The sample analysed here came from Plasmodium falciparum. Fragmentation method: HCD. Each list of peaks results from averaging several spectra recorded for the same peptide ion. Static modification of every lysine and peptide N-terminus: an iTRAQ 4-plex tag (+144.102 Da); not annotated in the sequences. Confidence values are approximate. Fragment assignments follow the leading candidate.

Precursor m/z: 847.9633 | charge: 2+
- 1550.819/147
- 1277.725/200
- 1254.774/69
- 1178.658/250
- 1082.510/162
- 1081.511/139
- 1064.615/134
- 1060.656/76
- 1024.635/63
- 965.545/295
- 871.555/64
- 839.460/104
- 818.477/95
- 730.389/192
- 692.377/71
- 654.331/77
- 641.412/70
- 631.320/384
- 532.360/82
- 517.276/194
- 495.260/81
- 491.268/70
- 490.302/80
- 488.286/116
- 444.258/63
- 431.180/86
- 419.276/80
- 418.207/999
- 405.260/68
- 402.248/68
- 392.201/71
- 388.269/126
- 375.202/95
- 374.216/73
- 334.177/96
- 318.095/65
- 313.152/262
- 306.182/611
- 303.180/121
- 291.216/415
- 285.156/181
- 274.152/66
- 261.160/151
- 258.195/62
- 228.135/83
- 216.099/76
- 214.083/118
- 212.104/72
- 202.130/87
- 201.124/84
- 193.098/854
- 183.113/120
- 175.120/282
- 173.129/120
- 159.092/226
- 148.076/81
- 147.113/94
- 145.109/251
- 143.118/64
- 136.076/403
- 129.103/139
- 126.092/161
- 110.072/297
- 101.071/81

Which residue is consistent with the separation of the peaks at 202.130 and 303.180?
Here the gap is 101.050, a match for threonine (T) with its residue mass of 101.048.

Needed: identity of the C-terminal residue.
Arginine [R].

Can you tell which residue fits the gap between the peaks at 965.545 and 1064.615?
The residue mass of valine (V) is 99.068, which matches the gap of 99.070.

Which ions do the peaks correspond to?
175.120 [y1] | 490.302 [y4] | 818.477 [y7] | 965.545 [y8] | 1064.615 [y9] | 1178.658 [y10] | 1277.725 [y11] | 202.130 [b1] | 303.180 [b2] | 418.207 [b3] | 517.276 [b4] | 631.320 [b5] | 730.389 [b6] | 839.460 [precursor-NH3^2] | 145.109 [cleaved tag]

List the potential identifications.
GTDVNVFNTILTTR
Confidence: 99%

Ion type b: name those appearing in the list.
b1, b2, b3, b4, b5 and b6.

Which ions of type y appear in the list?
y1, y4, y7, y8, y9, y10 and y11.